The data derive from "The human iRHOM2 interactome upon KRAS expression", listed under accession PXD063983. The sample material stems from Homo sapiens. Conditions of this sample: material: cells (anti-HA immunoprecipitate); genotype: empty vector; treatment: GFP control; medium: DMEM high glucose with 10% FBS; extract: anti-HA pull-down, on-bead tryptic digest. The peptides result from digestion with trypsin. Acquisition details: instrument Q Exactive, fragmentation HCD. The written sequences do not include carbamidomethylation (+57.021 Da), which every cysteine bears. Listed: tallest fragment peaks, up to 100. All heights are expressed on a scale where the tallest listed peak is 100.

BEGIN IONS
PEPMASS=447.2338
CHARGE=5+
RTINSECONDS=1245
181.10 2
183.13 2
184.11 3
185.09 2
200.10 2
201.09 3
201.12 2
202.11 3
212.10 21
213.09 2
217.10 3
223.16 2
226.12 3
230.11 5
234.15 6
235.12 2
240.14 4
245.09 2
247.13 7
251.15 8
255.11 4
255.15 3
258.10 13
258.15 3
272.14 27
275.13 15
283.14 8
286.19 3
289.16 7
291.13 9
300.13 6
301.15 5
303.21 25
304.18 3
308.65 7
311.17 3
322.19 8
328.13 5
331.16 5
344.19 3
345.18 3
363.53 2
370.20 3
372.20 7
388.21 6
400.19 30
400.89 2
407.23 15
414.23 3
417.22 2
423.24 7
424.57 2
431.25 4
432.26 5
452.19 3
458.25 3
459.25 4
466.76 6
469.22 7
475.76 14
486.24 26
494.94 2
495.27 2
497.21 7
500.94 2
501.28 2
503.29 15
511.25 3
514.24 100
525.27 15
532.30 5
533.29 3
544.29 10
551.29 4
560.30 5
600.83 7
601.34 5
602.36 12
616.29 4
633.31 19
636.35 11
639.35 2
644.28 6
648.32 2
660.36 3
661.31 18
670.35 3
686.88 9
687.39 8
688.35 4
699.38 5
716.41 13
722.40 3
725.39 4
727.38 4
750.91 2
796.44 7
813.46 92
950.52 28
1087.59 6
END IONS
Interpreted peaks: y2 = 303.21 | y3 = 432.26 | y4 = 503.29 | y5 = 602.36 | y6 = 716.41 | y7 = 813.46 | y7^2 = 407.23 | y8 = 950.52 | y8^2 = 475.76 | y9^2 = 544.29 | y10^2 = 600.83 | y10^3 = 400.89 | y11^2 = 636.35 | y11^3 = 424.57 | y12^2 = 686.88 | y12^3 = 458.25 | y13^2 = 722.40 | y14^2 = 750.91 | y14^3 = 500.94 | b2 = 272.14 | b3 = 400.19 | b4 = 514.24 | b5 = 661.31 | b5^2 = 331.16 | y2-NH3 = 286.19 | y6-NH3 = 699.38 | y7-NH3 = 796.44 | y8-H2O^2 = 466.76 | b2-NH3 = 255.11 | b4-NH3 = 497.21 | b5-NH3 = 644.28 | b12-NH3^2 = 633.31 | a3 = 372.20 | a4 = 486.24 | internal PN-CO = 184.11 | internal AGA = 200.10 | internal AE = 201.09 | internal PN = 212.10 | internal IH-CO = 223.16 | internal GAT = 230.11 | internal HP = 235.12 | internal EK-H2O = 240.14 | internal HH-CO = 247.13 | internal IH = 251.15 | internal EK = 258.15 | internal HH = 275.13 | internal AGAT = 301.15 | internal PNV = 311.17 | internal AIH = 322.19 | internal IHH = 388.21 | internal TAIH = 423.24 | internal AIHH = 459.25 | internal PNVAE = 511.25 | internal PNVAEK = 639.35 | y14^3 M+1 = 501.28
Match: RDQNFAGATAIHHPNVAEKR, probability 99%
Elemental formula: C95H150N34O29; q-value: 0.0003; From protein: Lysyl endopeptidase (Q7M135); Location: 137-156; Measured neutral mass: 2231.133 Da; Order taken from the database: R1-D2, K19-R20